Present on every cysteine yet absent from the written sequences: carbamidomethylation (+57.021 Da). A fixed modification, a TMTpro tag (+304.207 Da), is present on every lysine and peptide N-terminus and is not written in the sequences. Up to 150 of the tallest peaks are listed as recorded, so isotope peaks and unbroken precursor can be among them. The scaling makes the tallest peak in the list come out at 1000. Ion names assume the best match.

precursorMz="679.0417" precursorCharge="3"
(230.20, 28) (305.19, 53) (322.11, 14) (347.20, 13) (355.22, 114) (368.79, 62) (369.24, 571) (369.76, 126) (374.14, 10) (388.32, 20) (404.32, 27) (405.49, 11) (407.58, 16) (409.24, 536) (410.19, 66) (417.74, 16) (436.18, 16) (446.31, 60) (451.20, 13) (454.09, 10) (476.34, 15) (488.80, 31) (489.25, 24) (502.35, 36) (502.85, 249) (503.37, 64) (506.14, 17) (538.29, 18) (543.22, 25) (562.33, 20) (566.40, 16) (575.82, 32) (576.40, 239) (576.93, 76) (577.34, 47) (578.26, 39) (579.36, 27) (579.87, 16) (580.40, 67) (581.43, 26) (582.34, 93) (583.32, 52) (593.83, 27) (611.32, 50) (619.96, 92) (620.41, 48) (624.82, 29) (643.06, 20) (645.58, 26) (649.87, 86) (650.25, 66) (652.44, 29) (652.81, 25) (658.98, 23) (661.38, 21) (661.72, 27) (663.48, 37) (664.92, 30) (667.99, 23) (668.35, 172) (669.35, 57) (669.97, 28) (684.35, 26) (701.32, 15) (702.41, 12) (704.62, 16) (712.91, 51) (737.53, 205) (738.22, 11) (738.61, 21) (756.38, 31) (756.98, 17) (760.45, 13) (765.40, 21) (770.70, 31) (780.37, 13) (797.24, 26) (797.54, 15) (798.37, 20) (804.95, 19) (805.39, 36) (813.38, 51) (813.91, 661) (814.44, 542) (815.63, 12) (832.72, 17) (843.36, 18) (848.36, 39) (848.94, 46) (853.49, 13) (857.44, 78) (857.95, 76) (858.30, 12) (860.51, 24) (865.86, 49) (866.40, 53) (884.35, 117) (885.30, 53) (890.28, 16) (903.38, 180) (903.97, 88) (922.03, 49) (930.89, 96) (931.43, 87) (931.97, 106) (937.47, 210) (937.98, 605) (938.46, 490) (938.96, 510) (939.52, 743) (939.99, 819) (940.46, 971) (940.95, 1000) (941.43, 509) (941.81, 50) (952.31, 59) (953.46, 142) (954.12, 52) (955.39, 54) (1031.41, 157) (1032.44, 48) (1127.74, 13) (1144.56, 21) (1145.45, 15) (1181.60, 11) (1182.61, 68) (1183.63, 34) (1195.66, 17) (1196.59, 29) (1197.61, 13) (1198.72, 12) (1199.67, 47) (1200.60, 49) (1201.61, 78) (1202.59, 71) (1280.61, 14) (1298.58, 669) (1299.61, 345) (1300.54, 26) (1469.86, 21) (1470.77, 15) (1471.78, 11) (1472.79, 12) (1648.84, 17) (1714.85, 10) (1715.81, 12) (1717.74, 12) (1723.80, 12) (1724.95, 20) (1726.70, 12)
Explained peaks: y3 at 409.24 | y5 at 611.32 | y6 at 668.35 | y8 at 884.35 | y9 at 1031.41 | y10 at 1144.56 | y11 at 1201.61 | y12 at 1298.58 | y12^2+ at 649.87 | b1 at 737.53 | b1^2+ at 369.24 | b3^2+ at 446.31 | b4^2+ at 502.85 | b5^2+ at 576.40 | b6^2+ at 619.96 | b8^2+ at 712.91 | b10^2+ at 813.91 | b11^2+ at 857.44 | b12^2+ at 930.89 | y2-17 at 305.19 | y8-18 at 866.40 | y3 iso1 at 410.19 | y6 iso1 at 669.35 | y8 iso1 at 885.30 | y9 iso1 at 1032.44 | y10 iso1 at 1145.45 | y11 iso1 at 1202.59 | y12 iso1 at 1299.61
ID: KPGLFSEGSDSFR (near certain)
Modified residues: only the fixed ones
Molecular formula: C79[13C]14H145N19[15N]4O27
Theoretical neutral mass: 2034.1031 Da
Mass error: +0.1 ppm
Cleavages seen: 11 of 12
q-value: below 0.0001
Order taken from the database: S9-D10

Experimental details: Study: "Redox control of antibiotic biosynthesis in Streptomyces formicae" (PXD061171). The sample was obtained from Streptomyces formicae. Experimental condition: material: whole-cell biomass; medium: SFM agar; time: 5 days growth. enzyme=trypsin. Fragmentation: CID; instrument: Orbitrap Eclipse. Fragments were measured at unit resolution, so match them within 0.5 m/z.